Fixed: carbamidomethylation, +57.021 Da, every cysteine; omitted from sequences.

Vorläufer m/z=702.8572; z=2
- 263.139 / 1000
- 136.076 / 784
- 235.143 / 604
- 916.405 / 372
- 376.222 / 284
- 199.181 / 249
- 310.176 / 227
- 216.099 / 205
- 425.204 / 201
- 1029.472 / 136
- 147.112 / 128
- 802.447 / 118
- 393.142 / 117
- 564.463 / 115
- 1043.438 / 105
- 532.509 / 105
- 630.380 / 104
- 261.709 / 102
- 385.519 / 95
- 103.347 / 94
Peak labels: {"Imm-Y": 136.076, "y1": 147.112, "a2": 235.143, "b2": 263.139, "y2": 310.176, "b3": 376.222, "internal GGYD": 393.142, "y3": 425.204, "y8": 916.405}
Rank 1: VYLIGGYDVDYK
Certainty: firm, 99%
Also possible: nothing close
Theoretical neutral mass: 1403.6973 Da | Precursor mass error: +1.8 ppm | Bond coverage: 6 of 11 | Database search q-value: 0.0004 | Taxon: Physcomitrium patens | Order not fixed by the main ion series: V1-Y2, G5-V9

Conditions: Species sampled: Physcomitrium patens. The study asks how loss of the plastid/mitochondrial glutathione reductase GR1 affects the moss proteome and redox balance. Wild-type background (redox sensor line) and gr1 knockout protonema were metabolically labelled with 15N and mixed, under low light or after 1 h of high light, with one label swap per light condition. Recorded for this sample: material: protonema; treatment: low light; mixed genotypes: wild type background (plastid roGFP2 sensor line) and gr1 knockout. The digest was prepared with trypsin. Measured on Q Exactive (HCD).